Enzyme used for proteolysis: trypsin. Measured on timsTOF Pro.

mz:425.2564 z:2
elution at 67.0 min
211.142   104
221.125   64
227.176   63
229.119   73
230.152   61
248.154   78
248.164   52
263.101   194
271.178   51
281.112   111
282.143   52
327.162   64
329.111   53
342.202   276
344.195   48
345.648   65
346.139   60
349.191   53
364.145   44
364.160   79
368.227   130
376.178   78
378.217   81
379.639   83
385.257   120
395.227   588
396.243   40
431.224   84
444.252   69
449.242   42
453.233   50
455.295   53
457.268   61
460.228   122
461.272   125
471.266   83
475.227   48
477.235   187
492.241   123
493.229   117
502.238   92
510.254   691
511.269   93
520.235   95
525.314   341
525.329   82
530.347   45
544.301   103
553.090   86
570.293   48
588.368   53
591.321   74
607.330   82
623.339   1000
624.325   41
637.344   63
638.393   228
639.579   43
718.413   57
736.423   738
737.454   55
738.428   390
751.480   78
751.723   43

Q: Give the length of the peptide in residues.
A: 7 residues.

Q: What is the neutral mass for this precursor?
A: 848.498 Da. Working: subtract the proton mass 1.00728 from the m/z, then multiply by 2.

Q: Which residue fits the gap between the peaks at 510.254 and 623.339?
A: The residue matching the gap of 113.085 is leucine or isoleucine (L/I), residue mass 113.084.

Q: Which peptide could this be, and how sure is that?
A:
- ILIDFTK (firm, 99%)

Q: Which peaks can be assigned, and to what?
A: {"y5+": 623.339, "y6+": 736.423, "y4+": 510.254, "y3+": 395.227, "LID internal": 342.202, "DF internal": 263.101, "IDFT internal": 477.235, "y4-H2O+": 492.241, "y4-NH3+": 493.229, "ID internal": 229.119, "b2+": 227.176, "y2-H2O+": 230.152, "y6-H2O+": 718.413, "b4+": 455.295, "y2+": 248.164}

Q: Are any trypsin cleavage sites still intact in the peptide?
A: No missed cleavages.

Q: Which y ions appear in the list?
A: y2, y3, y4, y5 and y6.

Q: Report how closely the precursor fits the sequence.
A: The calculated m/z equals 425.2577; accordingly, the error equals -2.9 ppm.